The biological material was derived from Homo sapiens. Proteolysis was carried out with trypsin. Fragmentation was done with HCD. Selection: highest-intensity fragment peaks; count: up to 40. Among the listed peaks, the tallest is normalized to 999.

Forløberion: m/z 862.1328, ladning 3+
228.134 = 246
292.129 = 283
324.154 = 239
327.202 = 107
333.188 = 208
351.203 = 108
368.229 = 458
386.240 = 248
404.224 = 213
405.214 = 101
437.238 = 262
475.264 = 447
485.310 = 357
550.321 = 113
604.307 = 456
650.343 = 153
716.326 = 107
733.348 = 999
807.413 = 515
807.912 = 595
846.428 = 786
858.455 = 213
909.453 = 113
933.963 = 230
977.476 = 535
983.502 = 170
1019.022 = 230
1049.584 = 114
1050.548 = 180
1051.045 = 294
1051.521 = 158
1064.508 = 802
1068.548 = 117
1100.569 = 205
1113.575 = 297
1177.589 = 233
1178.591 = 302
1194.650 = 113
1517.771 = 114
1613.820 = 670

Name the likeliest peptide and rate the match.
[Carbamyl]-ITKVLNMKPPEILSMIEEAAGTR (0.99)

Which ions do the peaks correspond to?
228.134 (int. LN), 324.154 (int. PPE), 327.202 (int. VLN), 333.188 (y3), 368.229 (b3-H2O), 386.240 (b3), 404.224 (y4), 437.238 (int. PPEI), 475.264 (y5), 485.310 (b4), 550.321 (int. PPEIL), 604.307 (y6), 716.326 (y7-NH3), 733.348 (y7), 807.413 (y15^2+), 807.912 (y15^2+ isotope), 846.428 (y8), 977.476 (y9), 1050.548 (y19^2+), 1051.045 (y19^2+ isotope), 1064.508 (y10), 1177.589 (y11), 1178.591 (y11 isotope), 1613.820 (y15)

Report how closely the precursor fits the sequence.
From the calculated m/z, 862.1328, an error of +0.1 ppm follows.

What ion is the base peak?
The ion y7 gives the peak at m/z 733.348; it corresponds to the last 7 residues (EEAAGTR), charge 1+.

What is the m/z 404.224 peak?
m/z 404.224 is y4: the last 4 residues (AGTR), charge 1+.

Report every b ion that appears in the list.
b3 and b4.